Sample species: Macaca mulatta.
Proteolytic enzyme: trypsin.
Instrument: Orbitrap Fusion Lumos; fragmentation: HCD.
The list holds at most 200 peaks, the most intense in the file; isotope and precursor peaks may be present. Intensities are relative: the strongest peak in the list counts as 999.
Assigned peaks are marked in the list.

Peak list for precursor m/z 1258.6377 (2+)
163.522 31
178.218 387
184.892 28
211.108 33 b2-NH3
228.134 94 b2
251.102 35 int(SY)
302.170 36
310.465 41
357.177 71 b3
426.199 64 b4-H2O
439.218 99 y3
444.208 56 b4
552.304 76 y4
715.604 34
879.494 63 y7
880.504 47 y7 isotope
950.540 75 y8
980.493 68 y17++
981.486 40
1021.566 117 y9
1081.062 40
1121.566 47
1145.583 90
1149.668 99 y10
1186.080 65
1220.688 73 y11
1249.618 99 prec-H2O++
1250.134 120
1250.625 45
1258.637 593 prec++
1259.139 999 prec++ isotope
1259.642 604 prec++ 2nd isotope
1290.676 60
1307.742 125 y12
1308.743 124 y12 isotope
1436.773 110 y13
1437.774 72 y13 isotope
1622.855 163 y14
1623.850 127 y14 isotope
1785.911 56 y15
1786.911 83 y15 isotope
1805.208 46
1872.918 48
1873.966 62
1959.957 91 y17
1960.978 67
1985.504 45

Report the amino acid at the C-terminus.
It is lysine (K).

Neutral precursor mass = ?
2515.261 Da; that is (m/z − 1.00728) times 2.

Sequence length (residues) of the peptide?
Peptide length = 22 residues.

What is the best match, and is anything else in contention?
VQESLSSYWESAKAAAQKLYEK
Probability correct: 0.99

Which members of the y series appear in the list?
y3, y4, y7, y8, y9, y10, y11, y12, y13, y14, y15 and y17.

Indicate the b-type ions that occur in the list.
b2, b3 and b4.

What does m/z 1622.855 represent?
m/z 1622.855 is labelled y14, which refers to the last 14 residues (WESAKAAAQKLYEK), charge 1+.